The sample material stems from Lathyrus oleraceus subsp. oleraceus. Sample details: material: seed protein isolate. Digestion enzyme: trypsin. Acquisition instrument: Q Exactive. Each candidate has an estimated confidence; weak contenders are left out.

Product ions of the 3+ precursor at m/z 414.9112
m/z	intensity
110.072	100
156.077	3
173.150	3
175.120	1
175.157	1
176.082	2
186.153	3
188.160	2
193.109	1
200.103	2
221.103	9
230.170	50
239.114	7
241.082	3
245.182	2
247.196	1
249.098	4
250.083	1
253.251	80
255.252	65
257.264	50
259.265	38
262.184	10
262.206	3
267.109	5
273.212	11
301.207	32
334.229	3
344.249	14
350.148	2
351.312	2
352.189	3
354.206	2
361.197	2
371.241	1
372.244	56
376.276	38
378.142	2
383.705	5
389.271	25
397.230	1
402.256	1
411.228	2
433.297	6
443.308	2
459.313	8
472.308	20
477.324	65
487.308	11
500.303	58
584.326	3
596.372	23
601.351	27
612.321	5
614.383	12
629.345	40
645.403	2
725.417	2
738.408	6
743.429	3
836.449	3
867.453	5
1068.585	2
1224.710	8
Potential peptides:
- [TMT6plex]-AAQEHTK[TMT6plex] [near certain]
Modified residues: a TMT 6/10/11-plex tag on the N-terminus and a TMT 6/10/11-plex tag on K7
Molecular formula: C48[13C]8H93N13[15N]2O16
Calculated mass: 1241.7134 Da
Bonds covered: 6 of 6
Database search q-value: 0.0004
Source protein: Hsp70-Hsp90 organizing protein 2 (KIW84_025240, A0A9D4YIN8)
Taxon: Pisum sativum
Precursor neutral mass: 1241.712 Da
What each peak is:
| m/z | ion |
|---|---|
| 376.276 | y1 |
| 477.324 | y2 |
| 614.383 | y3 |
| 743.429 | y4 |
| 301.207 | b1 |
| 372.244 | b2 |
| 500.303 | b3 |
| 629.345 | b4 |
| 383.705 | b5(2+) |
| 867.453 | b6 |
| 459.313 | y2-18 |
| 596.372 | y3-18 |
| 725.417 | y4-18 |
| 612.321 | b4-17 |
| 273.212 | a1 |
| 344.249 | a2 |
| 472.308 | a3 |
| 601.351 | a4 |
| 200.103 | int AQ |
| 221.103 | int HT-18 |
| 239.114 | int HT |
| 249.098 | int EH-18 |
| 267.109 | int EH |
| 110.072 | immonium H |
| 230.170 | cleaved tag |